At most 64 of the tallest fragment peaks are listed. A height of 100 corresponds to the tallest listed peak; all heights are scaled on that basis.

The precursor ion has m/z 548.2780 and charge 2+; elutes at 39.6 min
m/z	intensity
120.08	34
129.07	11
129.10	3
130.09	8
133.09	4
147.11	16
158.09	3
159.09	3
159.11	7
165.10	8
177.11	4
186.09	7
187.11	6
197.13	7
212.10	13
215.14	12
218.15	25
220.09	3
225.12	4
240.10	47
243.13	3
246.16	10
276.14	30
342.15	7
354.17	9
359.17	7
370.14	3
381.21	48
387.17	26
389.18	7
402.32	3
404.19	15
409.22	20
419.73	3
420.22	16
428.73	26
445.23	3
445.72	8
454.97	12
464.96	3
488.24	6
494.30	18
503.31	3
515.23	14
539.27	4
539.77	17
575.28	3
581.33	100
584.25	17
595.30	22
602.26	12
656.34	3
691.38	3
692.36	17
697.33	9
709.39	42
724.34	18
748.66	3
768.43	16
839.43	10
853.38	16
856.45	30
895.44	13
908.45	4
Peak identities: y1 (147.11), y2 (218.15), y3 (381.21), y4 (494.30), y5 (581.33), y6 (709.39), y7 (856.45), y7++ (428.73), b2 (240.10), b3 (387.17), b4 (515.23), b5 (602.26), y1-H2O (129.10), y1-NH3 (130.09), y6-H2O (691.38), y6-NH3 (692.36), y7-NH3 (839.43), y7-H2O++ (419.73), y7-NH3++ (420.22), b3-NH3 (370.14), b5-H2O (584.25), b6-H2O (697.33), a2 (212.10), a3 (359.17), precursor-H2O++ (539.27), internal QF (276.14), internal QFQ (404.19), imm. F (120.08)
Candidate peptides:
#1 [Gln->pyro-Glu]-QQFQSIYAK: 0.99
Formula: C51H74N12O15
Theoretical neutral mass: 1094.5397 Da
Precursor error: +1.6 ppm
Backbone bonds with an ion: 7 of 8
Protein's organism: Homo sapiens
Measured neutral mass: 1094.541 Da
Stretches of unproven order: Q1-Q2

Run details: The sample material stems from Homo sapiens. The fragmentation method was HCD.